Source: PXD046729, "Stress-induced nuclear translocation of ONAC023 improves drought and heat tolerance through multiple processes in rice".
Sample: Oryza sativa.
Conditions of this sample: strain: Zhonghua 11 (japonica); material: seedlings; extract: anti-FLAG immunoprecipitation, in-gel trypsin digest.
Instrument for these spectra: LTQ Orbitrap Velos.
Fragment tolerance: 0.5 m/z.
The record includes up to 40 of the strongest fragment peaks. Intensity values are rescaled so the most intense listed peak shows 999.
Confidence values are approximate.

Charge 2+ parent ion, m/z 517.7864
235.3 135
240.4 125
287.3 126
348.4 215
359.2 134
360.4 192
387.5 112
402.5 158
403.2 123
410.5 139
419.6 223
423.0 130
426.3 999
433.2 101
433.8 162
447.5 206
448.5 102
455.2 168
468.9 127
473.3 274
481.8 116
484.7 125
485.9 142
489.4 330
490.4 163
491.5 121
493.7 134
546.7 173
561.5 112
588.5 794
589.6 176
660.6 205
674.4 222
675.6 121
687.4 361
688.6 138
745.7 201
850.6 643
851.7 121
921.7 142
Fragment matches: 359.2 -> y3 | 473.3 -> y4 | 588.5 -> y5 | 921.7 -> y7 | 447.5 -> b3 | 419.6 -> a3 | 589.6 -> y5 isotope
Interpretation: LYK[Acetyl]DNLAR (50%); or [Acetyl]-LYKDNLAR (40%)
Neutral mass: 1033.558 Da